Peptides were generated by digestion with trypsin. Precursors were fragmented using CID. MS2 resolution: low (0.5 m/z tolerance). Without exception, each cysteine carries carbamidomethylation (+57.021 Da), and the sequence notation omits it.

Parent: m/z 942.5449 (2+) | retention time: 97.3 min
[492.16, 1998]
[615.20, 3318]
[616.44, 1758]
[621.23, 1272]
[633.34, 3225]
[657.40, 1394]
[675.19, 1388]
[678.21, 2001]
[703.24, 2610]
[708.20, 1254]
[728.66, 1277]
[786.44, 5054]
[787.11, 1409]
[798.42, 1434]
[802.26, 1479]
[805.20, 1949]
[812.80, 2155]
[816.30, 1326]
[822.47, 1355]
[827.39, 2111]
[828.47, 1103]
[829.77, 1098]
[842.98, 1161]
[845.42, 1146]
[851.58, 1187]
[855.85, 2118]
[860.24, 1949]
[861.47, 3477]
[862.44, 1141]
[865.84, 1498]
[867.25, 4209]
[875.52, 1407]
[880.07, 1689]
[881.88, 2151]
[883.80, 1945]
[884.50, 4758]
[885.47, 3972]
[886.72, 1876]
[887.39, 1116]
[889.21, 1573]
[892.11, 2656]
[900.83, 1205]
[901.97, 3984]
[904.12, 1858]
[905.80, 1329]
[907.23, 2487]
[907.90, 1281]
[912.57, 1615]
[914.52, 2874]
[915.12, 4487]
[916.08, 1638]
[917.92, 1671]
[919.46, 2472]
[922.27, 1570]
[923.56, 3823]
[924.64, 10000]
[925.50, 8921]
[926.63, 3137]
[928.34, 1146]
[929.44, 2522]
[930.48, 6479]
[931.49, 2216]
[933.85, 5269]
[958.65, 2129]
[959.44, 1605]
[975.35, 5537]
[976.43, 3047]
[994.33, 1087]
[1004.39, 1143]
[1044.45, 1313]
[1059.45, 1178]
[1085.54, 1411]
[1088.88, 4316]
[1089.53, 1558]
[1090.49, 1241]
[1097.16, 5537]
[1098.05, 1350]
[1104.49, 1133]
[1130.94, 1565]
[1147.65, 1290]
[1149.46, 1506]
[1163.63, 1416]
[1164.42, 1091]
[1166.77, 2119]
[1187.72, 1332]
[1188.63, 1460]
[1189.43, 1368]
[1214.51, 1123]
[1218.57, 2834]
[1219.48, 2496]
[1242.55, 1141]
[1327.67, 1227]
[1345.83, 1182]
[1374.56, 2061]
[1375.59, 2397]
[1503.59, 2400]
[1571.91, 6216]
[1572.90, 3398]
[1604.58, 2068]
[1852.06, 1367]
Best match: QAIPFLESLVVADVAALK
Match confidence: highly likely
Mass error: -0.8 ppm; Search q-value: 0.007
Marked peaks:
786.44  y8
842.98  y16(2+)
885.47  y9
933.85  parent-H2O(2+)
1085.54  y11
1214.51  y12
1327.67  y13
1571.91  y15
1572.90  y15+i